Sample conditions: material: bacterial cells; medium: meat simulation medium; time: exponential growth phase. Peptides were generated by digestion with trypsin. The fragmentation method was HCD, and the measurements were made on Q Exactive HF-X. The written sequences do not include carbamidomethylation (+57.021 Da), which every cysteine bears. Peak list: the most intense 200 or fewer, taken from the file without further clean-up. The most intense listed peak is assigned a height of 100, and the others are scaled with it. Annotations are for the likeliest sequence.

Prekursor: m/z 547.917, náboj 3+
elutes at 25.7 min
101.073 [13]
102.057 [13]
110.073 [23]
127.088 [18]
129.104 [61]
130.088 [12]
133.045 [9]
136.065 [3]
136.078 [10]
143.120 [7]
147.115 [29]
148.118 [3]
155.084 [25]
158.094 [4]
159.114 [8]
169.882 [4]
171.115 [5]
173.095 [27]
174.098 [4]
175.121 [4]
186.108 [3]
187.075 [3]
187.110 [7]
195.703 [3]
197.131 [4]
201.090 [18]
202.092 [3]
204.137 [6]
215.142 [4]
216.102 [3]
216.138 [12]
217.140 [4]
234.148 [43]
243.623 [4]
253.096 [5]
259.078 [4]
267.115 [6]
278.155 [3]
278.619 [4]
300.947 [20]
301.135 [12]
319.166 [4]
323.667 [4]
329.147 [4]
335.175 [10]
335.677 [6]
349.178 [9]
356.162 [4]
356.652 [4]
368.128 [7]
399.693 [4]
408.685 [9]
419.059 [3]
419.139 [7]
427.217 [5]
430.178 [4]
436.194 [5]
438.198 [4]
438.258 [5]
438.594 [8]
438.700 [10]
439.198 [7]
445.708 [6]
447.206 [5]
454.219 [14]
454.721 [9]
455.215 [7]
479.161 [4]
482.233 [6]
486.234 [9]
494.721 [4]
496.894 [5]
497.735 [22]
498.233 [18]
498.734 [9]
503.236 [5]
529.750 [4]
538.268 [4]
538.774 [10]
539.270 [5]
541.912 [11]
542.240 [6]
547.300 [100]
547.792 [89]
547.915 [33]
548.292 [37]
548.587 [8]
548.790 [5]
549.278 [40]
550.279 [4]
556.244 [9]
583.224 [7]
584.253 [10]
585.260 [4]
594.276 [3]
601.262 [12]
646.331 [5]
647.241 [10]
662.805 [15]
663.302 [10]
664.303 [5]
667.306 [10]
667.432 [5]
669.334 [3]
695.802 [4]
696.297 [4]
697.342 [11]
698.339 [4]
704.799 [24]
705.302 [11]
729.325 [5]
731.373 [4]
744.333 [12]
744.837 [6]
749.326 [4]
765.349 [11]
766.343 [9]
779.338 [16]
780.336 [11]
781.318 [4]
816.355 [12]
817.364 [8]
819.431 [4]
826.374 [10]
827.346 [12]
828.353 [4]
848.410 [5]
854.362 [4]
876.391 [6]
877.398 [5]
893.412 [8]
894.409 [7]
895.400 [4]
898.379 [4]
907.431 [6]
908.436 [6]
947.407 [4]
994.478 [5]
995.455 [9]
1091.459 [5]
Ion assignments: immonium Q at 101.073, immonium E at 102.057, immonium H at 110.073, a2 at 127.088, y1-H2O at 129.104, y1-NH3 at 130.088, immonium Y at 136.078, y1 at 147.115, y1 13C at 148.118, b2 at 155.084, y2-H2O at 216.138, y2-H2O 13C at 217.140, y2 at 234.148, y4++ at 243.623, y5++ at 301.135, y3 at 349.178, y6-H2O++ at 356.162, y6-NH3++ at 356.652, int DHD at 368.128, y7++ at 408.685, a4 at 427.217, int YHE at 430.178, b4 at 455.215, y4 at 486.234, y9++ at 529.750, p-H2O+++ at 541.912, p-NH3+++ at 542.240, p+++ at 547.915, b5 at 584.253, b5 13C at 585.260, y10++ at 594.276, y5 at 601.262, y11++ at 662.805, y11++ 13C at 663.302, b12-H2O++ at 695.802, b6 at 697.342, b6 13C at 698.339, b12++ at 704.799, b12++ 13C at 705.302, y6 at 729.325, y12++ at 744.333, y12++ 13C at 744.837, y7 at 816.355, y7 13C at 817.364, b7 at 826.374, b8-H2O at 895.400
Interpretation: GPYHELESQDHDSK
P(correct): 0.99
Chemical formula: C69H100N20O27
Monoisotopic mass: 1640.7067 Da
Share of listed intensity explained: 39%
Cleavages seen: 12 of 13